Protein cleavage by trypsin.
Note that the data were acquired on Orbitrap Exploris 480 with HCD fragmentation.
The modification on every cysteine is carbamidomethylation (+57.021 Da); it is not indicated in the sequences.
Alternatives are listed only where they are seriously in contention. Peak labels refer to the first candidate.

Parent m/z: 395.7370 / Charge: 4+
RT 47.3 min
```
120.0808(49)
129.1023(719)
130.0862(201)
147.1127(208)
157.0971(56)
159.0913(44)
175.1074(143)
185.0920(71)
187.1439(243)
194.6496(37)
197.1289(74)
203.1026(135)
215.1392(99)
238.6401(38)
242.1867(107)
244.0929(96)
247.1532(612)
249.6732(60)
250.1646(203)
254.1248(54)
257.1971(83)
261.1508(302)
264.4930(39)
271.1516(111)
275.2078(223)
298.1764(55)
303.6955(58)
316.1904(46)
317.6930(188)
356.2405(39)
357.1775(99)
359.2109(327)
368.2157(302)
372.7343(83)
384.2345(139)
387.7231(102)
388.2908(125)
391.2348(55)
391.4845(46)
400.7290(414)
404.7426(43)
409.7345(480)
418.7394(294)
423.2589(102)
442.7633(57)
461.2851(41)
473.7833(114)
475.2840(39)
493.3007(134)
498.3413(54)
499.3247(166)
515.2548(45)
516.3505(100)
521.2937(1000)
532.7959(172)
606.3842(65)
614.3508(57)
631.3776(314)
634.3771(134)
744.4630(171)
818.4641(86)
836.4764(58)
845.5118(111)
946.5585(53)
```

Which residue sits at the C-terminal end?
Lysine, K.

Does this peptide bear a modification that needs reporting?
No, none to report.

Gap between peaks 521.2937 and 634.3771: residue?
The separation is 113.0834, consistent with leucine or isoleucine (L/I) at residue mass 113.0841.

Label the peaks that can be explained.
147.1127 = y1 +K, 275.2078 = y2 +K, 388.2908 = y3 +L, 194.6496 = y3²⁺, 516.3505 = y4 +Q, 631.3776 = y5 +D, 316.1904 = y5²⁺, 744.4630 = y6 +I, 372.7343 = y6²⁺, 845.5118 = y7 +T, 423.2589 = y7²⁺, 946.5585 = y8 +T, 473.7833 = y8²⁺, 271.1516 = b2 +NR, 384.2345 = b3 +L, 521.2937 = b4 +H, 261.1508 = b4²⁺, 634.3771 = b5 +I, 317.6930 = b5²⁺, 368.2157 = b6²⁺ +T, 836.4764 = b7 +T, 418.7394 = b7²⁺, 475.2840 = b8²⁺ +I, 532.7959 = b9²⁺ +D, 129.1023 = y1-H2O, 130.0862 = y1-NH3, 257.1971 = y2-H2O, 498.3413 = y4-H2O, 499.3247 = y4-NH3, 250.1646 = y4-NH3²⁺, 614.3508 = y5-NH3, 254.1248 = b2-NH3, 359.2109 = b6-H2O²⁺, 818.4641 = b7-H2O, 409.7345 = b7-H2O²⁺, 356.2405 = a3, 493.3007 = a4, 606.3842 = a5, 391.2348 = parent-H2O⁴⁺, 391.4845 = parent-NH3⁴⁺, 175.1074 = internal-TT-CO, 185.0920 = internal-TT-H2O, 187.1439 = internal-IT-CO, 197.1289 = internal-IT-H2O, 203.1026 = internal-TT, 215.1392 = internal-IT, 242.1867 = internal-LK, 244.0929 = internal-DQ, 357.1775 = internal-IDQ

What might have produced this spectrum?
NRLHITTIDQLKK (confidence 99%)

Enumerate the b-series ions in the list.
b2, b3, b4, b5, b6, b7, b8 and b9.